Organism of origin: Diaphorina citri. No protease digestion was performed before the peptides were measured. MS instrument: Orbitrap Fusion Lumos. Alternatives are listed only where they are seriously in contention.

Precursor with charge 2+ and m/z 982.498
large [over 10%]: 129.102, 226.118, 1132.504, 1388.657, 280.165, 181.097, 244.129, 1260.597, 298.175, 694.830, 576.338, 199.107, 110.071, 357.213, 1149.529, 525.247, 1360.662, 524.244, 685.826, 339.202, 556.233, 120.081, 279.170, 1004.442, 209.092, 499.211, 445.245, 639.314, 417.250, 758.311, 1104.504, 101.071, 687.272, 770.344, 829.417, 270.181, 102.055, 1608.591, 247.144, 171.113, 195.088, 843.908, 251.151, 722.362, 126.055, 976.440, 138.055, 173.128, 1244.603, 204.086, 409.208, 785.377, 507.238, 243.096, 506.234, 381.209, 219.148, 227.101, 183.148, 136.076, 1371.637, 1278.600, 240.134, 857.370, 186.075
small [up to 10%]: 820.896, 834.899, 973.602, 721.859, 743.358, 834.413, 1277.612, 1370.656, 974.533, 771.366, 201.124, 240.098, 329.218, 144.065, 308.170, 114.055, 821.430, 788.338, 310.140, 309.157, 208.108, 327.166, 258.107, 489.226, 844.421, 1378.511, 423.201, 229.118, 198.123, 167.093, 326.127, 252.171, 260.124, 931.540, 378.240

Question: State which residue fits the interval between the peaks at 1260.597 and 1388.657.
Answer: The match is glutamine (Q): gap 128.060, residue mass 128.059.

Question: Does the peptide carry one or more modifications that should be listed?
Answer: Yes. Mods: acetylation on the N-terminus.

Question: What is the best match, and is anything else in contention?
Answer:
1. (ac)-AEQNERSFQKQPTVFL (almost certain)

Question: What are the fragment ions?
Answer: 101.071 imm. Q, 102.055 imm. E, 114.055 b1, 120.081 imm. F, 243.096 b2, 279.170 y2, 280.165 internal PTV-H2O, 298.175 internal PTV, 309.157 internal QPT-H2O, 327.166 internal QPT, 378.240 y3, 445.245 internal PTVF, 576.338 y5, 685.826 b11-H2O^2, 694.830 b11^2, 743.358 b12^2, 770.344 b6, 785.377 b13-NH3^2, 834.413 b14-H2O^2, 834.899 b14-NH3^2, 857.370 b7, 1004.442 b8, 1104.504 a9, 1132.504 b9, 1260.597 b10, 1360.662 a11, 1370.656 b11-H2O, 1371.637 b11-NH3, 1388.657 b11

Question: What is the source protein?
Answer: Small ribosomal subunit protein uS17 (LOC103508035, A0A1S4EAV4), residues 2 to 17.

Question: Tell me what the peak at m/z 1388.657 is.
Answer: For m/z 1388.657, the assignment is b11: the first 11 residues (AEQNERSFQKQ), charge 1+.